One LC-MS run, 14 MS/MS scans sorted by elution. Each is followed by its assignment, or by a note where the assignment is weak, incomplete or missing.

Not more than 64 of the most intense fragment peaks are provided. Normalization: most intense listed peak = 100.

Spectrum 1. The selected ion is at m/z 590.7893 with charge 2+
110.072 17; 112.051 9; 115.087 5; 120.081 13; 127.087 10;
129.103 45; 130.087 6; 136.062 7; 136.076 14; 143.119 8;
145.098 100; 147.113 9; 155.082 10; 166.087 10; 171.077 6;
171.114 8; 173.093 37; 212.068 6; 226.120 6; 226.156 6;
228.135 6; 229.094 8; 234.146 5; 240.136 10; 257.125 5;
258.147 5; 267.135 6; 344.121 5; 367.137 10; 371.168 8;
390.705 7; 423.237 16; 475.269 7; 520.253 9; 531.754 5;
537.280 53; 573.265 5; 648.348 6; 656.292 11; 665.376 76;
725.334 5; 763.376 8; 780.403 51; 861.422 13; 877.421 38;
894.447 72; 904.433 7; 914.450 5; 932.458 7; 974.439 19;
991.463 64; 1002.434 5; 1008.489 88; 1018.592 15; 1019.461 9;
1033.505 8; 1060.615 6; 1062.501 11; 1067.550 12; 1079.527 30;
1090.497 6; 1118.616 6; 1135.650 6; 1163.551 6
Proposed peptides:
1) TANNDKNRTF [high, 99%]
Monoisotopic mass: 1179.5632 Da; Protein match: Filamin-A (FLNA, P21333); Order taken from the database: none
Annotated peaks:
mz,ion
166.087,y1
267.135,y2
423.237,y3
537.280,y4
665.376,y5
780.403,y6
390.705,y6^2
894.447,y7
1008.489,y8
1079.527,y9
173.093,b2
914.450,b8
520.253,y4-NH3
648.348,y5-NH3
763.376,y6-NH3
877.421,y7-NH3
991.463,y8-NH3
1062.501,y9-NH3
531.754,y9-NH3^2
155.082,b2-H2O
145.098,a2
229.094,internal NN
344.121,internal NND
120.081,imm(F)

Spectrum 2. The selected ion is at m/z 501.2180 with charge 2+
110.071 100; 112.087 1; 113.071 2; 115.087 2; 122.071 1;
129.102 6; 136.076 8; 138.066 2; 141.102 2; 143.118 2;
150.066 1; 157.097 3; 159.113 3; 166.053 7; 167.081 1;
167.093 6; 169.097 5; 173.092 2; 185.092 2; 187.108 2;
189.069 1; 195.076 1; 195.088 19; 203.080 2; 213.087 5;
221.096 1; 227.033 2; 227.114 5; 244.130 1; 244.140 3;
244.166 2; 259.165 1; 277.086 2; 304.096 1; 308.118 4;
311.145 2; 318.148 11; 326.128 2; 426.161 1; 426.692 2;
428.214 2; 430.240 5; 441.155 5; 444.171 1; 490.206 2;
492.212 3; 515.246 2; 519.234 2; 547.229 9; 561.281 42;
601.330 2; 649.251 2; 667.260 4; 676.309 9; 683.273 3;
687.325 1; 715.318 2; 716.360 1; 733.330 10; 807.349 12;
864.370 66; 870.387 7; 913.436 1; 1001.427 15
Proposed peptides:
1) HGMDSRPAM [high, 99%]
Monoisotopic mass: 1000.4219 Da; Protein match: Dual specificity mitogen-activated protein kinase kinase 2 (MAP2K2, P36507); Order taken from the database: S5-R6
Annotated peaks:
mz,ion
221.096,y2
318.148,y3
561.281,y5
676.309,y6
807.349,y7
864.370,y8
195.088,b2
326.128,b3
441.155,b4
426.692,b8^2
308.118,b3-H2O
667.260,b6-NH3
167.093,a2
492.212,precursor-H2O^2
1001.427,precursor
141.102,internal PA-CO
169.097,internal PA
189.069,internal GM
244.140,internal SR
304.096,internal GMD
490.206,internal MDSR
110.071,imm(H)
112.087,imm(R-NH3)

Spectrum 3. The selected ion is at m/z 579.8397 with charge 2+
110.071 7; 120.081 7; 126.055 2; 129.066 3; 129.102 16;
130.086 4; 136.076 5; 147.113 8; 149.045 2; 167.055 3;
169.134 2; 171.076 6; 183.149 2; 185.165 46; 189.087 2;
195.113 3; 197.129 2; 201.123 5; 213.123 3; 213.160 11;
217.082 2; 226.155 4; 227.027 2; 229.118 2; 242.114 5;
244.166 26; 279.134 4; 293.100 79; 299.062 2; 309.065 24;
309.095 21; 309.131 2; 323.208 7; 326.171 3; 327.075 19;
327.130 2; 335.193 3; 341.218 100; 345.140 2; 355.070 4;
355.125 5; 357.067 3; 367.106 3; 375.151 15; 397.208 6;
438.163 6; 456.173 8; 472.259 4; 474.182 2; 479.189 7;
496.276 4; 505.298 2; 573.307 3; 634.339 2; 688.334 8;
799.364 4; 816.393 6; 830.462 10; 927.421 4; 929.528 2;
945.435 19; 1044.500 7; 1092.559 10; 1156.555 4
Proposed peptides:
1) KTVPVEAVTSK [fairly high, 90%]
Monoisotopic mass: 1157.6656 Da; Protein match: Src substrate cortactin (CTTN, Q14247); Order taken from the database: K1-T2, P4-V5, A7-V8, T9-S10
Annotated peaks:
mz,ion
147.113,y1
335.193,y3
505.298,y5
634.339,y6
830.462,y8
929.528,y9
129.102,y1-H2O
130.086,y1-NH3
213.123,b2-NH3
Likely interfering peptide: IVEQDTMPPK, 2+, precursor 579.30. Ions: b2 213.160, y2 244.166, y3 341.218, y4 472.259, y5 573.307, y6 688.334, y7 816.393, y8 945.435, y9 1044.500

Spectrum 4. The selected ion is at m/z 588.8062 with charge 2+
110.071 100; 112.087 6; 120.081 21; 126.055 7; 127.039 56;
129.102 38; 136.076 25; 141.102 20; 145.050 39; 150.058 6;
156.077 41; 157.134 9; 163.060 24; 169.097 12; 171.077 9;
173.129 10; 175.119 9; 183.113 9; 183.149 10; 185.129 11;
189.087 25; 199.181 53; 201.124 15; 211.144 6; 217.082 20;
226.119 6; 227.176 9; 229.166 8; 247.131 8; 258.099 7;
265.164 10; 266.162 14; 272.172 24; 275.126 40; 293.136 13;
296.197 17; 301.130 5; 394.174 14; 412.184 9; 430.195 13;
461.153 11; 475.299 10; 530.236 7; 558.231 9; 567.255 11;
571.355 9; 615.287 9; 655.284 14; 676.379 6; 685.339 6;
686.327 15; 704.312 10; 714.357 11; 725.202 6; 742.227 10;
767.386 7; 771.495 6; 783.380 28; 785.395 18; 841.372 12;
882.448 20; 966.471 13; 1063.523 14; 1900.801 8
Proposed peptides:
1) LPAGEYHKVY [low, 60%]
Annotated peaks:
mz,ion
966.471,y8
1063.523,y9
211.144,b2
183.149,a2
110.071,imm(H)
136.076,imm(Y)

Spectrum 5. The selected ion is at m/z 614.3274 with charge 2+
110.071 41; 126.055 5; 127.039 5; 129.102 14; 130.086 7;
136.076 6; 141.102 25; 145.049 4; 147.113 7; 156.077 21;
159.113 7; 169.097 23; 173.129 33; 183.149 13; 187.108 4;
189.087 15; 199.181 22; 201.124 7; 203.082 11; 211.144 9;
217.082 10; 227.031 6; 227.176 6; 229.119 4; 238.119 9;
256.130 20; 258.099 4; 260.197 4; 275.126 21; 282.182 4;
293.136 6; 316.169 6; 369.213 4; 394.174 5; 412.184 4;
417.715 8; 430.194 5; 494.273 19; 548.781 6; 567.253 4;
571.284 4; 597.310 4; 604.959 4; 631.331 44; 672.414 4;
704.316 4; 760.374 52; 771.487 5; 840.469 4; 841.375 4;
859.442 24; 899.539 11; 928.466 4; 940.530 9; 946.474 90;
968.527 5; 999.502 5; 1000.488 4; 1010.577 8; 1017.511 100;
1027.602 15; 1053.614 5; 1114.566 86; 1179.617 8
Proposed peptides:
1) IPASVEHGRVY [high, 99%]
Monoisotopic mass: 1226.6408 Da; Protein match: 3 beta-hydroxysteroid dehydrogenase type 7 (HSD3B7, Q9H2F3); Order taken from the database: G8-Y11
Annotated peaks:
mz,ion
494.273,y4
631.331,y5
316.169,y5^2
760.374,y6
859.442,y7
946.474,y8
1017.511,y9
1114.566,y10
211.144,b2
282.182,b3
369.213,b4
928.466,y8-H2O
999.502,y9-H2O
1000.488,y9-NH3
548.781,y10-H2O^2
183.149,a2
141.102,internal PA-CO
159.113,internal SV-CO
169.097,internal PA
187.108,internal SV
201.124,internal VE-CO
229.119,internal VE
238.119,internal PAS-H2O
256.130,internal PAS
110.071,imm(H)
136.076,imm(Y)

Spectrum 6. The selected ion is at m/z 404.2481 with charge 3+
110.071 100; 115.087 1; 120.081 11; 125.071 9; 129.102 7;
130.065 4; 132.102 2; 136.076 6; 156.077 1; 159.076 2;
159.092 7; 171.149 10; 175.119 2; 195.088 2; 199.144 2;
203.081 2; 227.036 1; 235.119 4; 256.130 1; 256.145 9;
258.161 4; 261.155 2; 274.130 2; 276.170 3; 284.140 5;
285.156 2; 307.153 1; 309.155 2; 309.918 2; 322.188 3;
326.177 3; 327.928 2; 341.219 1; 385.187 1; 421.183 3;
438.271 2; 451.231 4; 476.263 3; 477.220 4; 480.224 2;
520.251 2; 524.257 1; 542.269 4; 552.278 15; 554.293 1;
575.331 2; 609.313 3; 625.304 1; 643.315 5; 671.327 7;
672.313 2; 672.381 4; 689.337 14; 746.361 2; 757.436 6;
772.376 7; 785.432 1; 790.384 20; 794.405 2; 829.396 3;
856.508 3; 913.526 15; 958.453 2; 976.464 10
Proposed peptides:
1) VVVGVYRPPPK [fairly high, 90%]
Monoisotopic mass: 1209.7234 Da; Protein match: rRNA 2'-O-methyltransferase fibrillarin (FBL, P22087); Order taken from the database: Y6-R7, P9-K11
Annotated peaks:
mz,ion
341.219,y3
438.271,y4
757.436,y6
856.508,y7
913.526,y8
199.144,b2
129.102,y1-H2O
171.149,a2
136.076,imm(Y)
Likely interfering peptide: HPWTHTERF, 3+, precursor 404.20. Ions: b2 235.119, y2 322.188, y3 451.231, y4 552.278, y5 689.337, y6 790.384, y7 976.464

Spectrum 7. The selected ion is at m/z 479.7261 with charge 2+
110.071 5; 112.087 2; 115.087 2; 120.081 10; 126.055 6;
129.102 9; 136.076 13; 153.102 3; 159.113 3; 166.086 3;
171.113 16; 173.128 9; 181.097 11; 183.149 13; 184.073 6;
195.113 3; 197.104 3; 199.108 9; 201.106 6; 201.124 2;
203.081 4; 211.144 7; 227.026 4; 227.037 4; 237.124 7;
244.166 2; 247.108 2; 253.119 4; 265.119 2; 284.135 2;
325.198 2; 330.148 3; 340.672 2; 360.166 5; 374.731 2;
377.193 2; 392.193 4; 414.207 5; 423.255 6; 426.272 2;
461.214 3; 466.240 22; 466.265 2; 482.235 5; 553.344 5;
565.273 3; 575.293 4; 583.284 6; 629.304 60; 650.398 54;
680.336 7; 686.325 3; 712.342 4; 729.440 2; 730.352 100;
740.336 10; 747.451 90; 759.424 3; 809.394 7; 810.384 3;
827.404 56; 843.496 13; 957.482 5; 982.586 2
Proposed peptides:
1) MPTYGRSF [high, 99%]
Monoisotopic mass: 957.4378 Da; Protein match: Chitotriosidase-1 (CHIT1, Q13231); Order taken from the database: G5-R6
Annotated peaks:
mz,ion
166.086,y1
253.119,y2
466.240,y4
629.304,y5
730.352,y6
827.404,y7
414.207,y7^2
330.148,b3
392.193,y3-NH3
712.342,y6-H2O
809.394,y7-H2O
810.384,y7-NH3
201.106,a2
171.113,internal PT-CO
181.097,internal PT-H2O
199.108,internal PT
237.124,internal TY-CO
247.108,internal TY-H2O
265.119,internal TY
377.193,internal YGR
575.293,internal PTYGR
112.087,imm(R-NH3)
120.081,imm(F)
136.076,imm(Y)

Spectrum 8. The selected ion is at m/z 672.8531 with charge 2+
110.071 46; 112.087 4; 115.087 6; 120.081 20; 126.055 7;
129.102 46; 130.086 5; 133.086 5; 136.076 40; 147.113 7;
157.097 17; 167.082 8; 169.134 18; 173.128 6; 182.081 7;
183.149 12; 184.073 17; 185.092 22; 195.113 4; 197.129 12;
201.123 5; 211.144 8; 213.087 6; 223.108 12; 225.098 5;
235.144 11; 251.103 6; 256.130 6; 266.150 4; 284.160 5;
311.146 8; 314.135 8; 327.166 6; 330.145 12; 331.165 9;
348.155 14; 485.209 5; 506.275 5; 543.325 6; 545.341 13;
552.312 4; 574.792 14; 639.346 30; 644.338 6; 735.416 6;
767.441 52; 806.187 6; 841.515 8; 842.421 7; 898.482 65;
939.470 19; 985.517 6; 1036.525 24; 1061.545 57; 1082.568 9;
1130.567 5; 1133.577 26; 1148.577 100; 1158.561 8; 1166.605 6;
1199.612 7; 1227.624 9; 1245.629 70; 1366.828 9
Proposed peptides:
1) VPSYMKSRLTY [high, 99%]
Monoisotopic mass: 1343.6908 Da; Protein match: SKA complex subunit 1 (SKA1, Q96BD8); Order taken from the database: R8-T10
Annotated peaks:
mz,ion
182.081,y1
552.312,y4
639.346,y5
767.441,y6
898.482,y7
1061.545,y8
1148.577,y9
574.792,y9^2
1245.629,y10
197.129,b2
284.160,b3
1130.567,y9-H2O
1227.624,y10-H2O
266.150,b3-H2O
169.134,a2
157.097,internal PS-CO
167.082,internal PS-H2O
185.092,internal PS
223.108,internal SY-CO
251.103,internal SY
330.145,internal PSY-H2O
348.155,internal PSY
112.087,imm(R-NH3)
136.076,imm(Y)

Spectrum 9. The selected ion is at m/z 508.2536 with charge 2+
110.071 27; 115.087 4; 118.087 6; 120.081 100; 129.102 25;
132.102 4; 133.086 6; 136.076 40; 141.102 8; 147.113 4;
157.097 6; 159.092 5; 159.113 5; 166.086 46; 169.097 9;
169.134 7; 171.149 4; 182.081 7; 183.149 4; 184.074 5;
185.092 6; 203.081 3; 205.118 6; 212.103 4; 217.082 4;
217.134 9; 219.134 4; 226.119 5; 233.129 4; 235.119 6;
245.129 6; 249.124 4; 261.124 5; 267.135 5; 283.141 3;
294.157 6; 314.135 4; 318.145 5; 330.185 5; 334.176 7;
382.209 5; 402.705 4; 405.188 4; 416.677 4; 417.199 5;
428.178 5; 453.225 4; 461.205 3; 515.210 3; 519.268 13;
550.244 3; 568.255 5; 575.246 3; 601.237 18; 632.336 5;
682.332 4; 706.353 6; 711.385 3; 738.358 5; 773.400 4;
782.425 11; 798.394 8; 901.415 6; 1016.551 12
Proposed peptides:
1) YPQGVHPAF [medium, 70%]
Annotated peaks:
mz,ion
166.086,y1
334.176,y3
261.124,b2
682.332,b6
453.225,y4-H2O
738.358,y7-NH3
417.199,b8-NH3^2
233.129,a2
129.102,internal GV-CO
141.102,internal PA-CO
157.097,internal GV
169.097,internal PA
226.119,internal PQ
235.119,internal HP
283.141,internal PQG
294.157,internal GVH
382.209,internal PQGV
519.268,internal PQGVH
110.071,imm(H)
120.081,imm(F)
136.076,imm(Y)

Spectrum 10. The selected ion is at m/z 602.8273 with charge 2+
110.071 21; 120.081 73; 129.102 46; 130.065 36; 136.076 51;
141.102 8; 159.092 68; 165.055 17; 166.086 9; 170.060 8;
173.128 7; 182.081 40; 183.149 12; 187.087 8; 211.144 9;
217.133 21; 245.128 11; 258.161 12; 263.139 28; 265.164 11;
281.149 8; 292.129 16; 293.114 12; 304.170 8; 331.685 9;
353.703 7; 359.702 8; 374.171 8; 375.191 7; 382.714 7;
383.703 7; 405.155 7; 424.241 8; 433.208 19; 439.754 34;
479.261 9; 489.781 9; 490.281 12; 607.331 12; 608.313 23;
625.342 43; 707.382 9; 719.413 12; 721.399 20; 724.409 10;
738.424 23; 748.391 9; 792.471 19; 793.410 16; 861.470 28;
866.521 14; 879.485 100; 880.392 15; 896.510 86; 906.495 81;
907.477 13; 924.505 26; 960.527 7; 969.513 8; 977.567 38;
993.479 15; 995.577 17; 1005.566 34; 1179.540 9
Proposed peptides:
1) QPRKDLWVY [high, 99%]
Monoisotopic mass: 1203.6400 Da; Protein match: Kelch repeat and BTB domain-containing protein 7 (KBTBD7, Q8WVZ9); Order taken from the database: Q1-D5
Annotated peaks:
mz,ion
182.081,y1
281.149,y2
625.342,b5
738.424,b6
924.505,b7
263.139,y2-H2O
607.331,b5-H2O
608.313,b5-NH3
304.170,b5-H2O^2
721.399,b6-NH3
906.495,b7-H2O
907.477,b7-NH3
1005.566,b8-H2O
896.510,a7
136.076,imm(Y)
159.092,imm(W)

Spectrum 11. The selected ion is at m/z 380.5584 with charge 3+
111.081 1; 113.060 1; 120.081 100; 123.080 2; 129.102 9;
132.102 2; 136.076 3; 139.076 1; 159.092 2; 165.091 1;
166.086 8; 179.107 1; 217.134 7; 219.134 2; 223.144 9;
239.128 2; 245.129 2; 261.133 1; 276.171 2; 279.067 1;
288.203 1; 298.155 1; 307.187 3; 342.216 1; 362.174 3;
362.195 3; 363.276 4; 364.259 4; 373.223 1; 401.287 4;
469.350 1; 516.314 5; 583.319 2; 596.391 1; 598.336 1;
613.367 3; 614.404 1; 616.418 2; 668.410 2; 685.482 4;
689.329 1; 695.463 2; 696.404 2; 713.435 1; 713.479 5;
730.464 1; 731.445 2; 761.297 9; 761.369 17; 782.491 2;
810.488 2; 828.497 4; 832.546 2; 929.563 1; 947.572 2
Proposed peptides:
1) FPFKKLVNF [medium, 70%]
Annotated peaks:
mz,ion
166.086,y1
245.129,b2
362.174,y3-NH3
731.445,y6-NH3
217.134,a2
276.171,internal FK
373.223,internal PFK
469.350,internal KKLV
614.404,internal PFKKL
120.081,imm(F)

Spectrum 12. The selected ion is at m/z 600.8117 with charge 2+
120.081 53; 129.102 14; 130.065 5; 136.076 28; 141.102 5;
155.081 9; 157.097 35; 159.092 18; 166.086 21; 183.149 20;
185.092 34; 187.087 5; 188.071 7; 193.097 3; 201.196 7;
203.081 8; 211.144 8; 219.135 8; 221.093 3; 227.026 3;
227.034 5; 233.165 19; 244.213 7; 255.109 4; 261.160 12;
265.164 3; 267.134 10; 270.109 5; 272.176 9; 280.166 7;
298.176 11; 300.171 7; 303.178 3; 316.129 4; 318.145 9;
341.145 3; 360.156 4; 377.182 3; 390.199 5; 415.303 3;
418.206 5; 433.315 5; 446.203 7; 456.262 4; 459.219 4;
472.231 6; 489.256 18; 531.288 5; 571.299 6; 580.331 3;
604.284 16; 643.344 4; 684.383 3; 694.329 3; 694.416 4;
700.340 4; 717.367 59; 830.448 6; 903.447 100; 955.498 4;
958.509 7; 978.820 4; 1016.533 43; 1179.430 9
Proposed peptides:
1) SPLWIDRQW [high, 99%]
Monoisotopic mass: 1199.6087 Da; Protein match: Mediator of RNA polymerase II transcription subunit 15 (MED15, Q96RN5); Order taken from the database: S1-P2, R7-W9
Annotated peaks:
mz,ion
489.256,y3
604.284,y4
717.367,y5
903.447,y6
1016.533,y7
185.092,b2
298.176,b3
187.087,y1-H2O
316.129,y2-NH3
472.231,y3-NH3
700.340,y5-NH3
280.166,b3-H2O
157.097,a2
183.149,internal PL-CO
211.144,internal PL
272.176,internal LW-CO
300.171,internal LW
571.299,internal WIDR
159.092,imm(W)

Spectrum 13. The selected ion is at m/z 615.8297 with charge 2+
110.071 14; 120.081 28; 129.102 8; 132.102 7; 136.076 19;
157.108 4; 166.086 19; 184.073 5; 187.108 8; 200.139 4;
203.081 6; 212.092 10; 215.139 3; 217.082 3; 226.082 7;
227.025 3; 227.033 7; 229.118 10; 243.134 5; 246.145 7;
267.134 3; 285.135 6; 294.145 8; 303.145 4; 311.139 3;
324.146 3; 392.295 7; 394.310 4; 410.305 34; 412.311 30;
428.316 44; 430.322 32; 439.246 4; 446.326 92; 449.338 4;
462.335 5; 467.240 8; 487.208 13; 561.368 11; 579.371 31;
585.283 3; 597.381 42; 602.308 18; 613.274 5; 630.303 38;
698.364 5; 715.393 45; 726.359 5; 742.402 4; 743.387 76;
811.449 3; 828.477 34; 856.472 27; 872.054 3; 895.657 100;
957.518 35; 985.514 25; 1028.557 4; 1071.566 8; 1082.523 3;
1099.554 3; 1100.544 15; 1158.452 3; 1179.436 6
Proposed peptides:
1) RYFYLLENL [low, 60%]
2) RYFYLLENI [very low, 35%]
These differ only by I and L, which have the same mass.
Annotated peaks for the leading candidate:
mz,ion
132.102,y1
246.145,y2
467.240,b3
630.303,b4
743.387,b5
856.472,b6
985.514,b7
1099.554,b8
229.118,y2-NH3
303.145,b2-NH3
613.274,b4-NH3
726.359,b5-NH3
1082.523,b8-NH3
439.246,a3
602.308,a4
715.393,a5
828.477,a6
957.518,a7
1071.566,a8
120.081,imm(F)
136.076,imm(Y)

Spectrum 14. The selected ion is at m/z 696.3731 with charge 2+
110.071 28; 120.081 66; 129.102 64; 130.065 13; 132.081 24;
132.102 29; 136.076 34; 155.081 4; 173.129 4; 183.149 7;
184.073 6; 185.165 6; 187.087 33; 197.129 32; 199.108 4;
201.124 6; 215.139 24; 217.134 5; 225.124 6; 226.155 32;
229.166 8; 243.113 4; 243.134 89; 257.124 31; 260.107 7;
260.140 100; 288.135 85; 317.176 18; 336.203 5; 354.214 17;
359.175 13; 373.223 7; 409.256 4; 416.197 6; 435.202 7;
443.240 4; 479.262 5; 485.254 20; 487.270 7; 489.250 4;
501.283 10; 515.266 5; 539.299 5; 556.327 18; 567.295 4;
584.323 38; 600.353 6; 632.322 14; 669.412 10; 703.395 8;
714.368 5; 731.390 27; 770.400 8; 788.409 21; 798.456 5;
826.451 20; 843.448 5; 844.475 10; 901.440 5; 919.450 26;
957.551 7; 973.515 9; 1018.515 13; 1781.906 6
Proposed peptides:
1) TWFPKQMVLEL [high, 99%]
Monoisotopic mass: 1390.7319 Da; Protein match: CMP-N-acetylneuraminate-beta-galactosamide-alpha-2,3-sialyltransferase 1 (ST3GAL1, Q11201); Order taken from the database: T1-W2, P4-Q6, L9-E10
Annotated peaks:
mz,ion
132.102,y1
957.551,y8
288.135,b2
435.202,b3
788.409,b6
919.450,b7
1018.515,b8
243.134,y2-H2O
770.400,b6-H2O
901.440,b7-H2O
260.140,a2
354.214,internal PKQ
359.175,internal QMV
373.223,internal FPK
485.254,internal PKQM
487.270,internal KQMV
501.283,internal FPKQ
584.323,internal PKQMV
120.081,imm(F)

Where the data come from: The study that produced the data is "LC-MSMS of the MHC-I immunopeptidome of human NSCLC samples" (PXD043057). Source organism: Homo sapiens. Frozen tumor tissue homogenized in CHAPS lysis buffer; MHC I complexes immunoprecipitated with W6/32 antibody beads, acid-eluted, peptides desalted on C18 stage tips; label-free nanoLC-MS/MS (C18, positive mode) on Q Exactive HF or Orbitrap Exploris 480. Conditions of this sample: material: lung tumor tissue; clinical group: non-small cell lung carcinoma; extract: MHC class I immunoprecipitation (W6/32), eluted peptides. Measurement was carried out with no protease digestion.